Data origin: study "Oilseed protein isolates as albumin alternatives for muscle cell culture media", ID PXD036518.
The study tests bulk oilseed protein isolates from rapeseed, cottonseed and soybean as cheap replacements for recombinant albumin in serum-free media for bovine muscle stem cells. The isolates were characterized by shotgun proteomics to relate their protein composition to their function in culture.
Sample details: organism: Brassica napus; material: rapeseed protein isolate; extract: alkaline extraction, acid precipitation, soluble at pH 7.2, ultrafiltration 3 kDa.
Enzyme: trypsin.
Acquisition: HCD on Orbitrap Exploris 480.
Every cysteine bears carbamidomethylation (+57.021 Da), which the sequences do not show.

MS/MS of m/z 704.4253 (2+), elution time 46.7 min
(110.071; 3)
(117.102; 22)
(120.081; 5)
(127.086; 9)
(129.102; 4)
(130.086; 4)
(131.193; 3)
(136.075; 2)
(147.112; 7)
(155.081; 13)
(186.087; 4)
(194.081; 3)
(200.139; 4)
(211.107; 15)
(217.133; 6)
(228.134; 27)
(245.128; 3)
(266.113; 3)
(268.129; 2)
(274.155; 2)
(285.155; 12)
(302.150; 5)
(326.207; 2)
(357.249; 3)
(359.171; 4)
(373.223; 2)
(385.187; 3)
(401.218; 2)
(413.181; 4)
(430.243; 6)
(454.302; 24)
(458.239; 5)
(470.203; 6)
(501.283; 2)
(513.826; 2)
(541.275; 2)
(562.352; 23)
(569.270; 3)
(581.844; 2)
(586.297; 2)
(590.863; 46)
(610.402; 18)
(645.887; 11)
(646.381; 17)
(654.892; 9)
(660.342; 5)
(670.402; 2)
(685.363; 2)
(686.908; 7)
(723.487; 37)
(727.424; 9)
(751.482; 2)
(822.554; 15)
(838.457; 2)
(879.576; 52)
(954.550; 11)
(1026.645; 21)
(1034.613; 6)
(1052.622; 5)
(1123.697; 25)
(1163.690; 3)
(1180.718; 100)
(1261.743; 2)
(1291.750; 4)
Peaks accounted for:
- y1 +K, 147.112
- y3 +PL, 357.249
- y4 +P, 454.302
- y5 +R, 610.402
- y6 +I, 723.487
- y7 +V, 822.554
- y8 +G, 879.576
- y9 +F, 1026.645
- y9^2+, 513.826
- y10 +P, 1123.697
- y10^2+, 562.352
- y11 +G, 1180.718
- y11^2+, 590.863
- y12^2+ +Q, 654.892
- b2 +VQ, 228.134
- b3 +G, 285.155
- b6 +PFG, 586.297
- b7 +V, 685.363
- b9 +IR, 954.550
- b12 +PPL, 1261.743
- y1-H2O, 129.102
- y1-NH3, 130.086
- y11-NH3, 1163.690
- y12-NH3, 1291.750
- y12-NH3^2+, 646.381
- b2-NH3, 211.107
- b3-NH3, 268.129
- b6-NH3, 569.270
- a2, 200.139
- internal-GP-CO, 127.086
- internal-GP, 155.081
- internal-QG, 186.087
- internal-PF-CO, 217.133
- internal-PF, 245.128
- internal-GPF, 302.150
- internal-GPFG, 359.171
- internal-PFGV, 401.218
- internal-PFGVIR, 670.402
- Imm-F, 120.081
Sequence: VQGPFGVIRPPLK (99%)
Formula: C67H110N18O15
Intensity explained: 82%
Cleavages seen: 11 of 12
Neutral mass: 1406.836 Da
Order taken from the database: P11-L12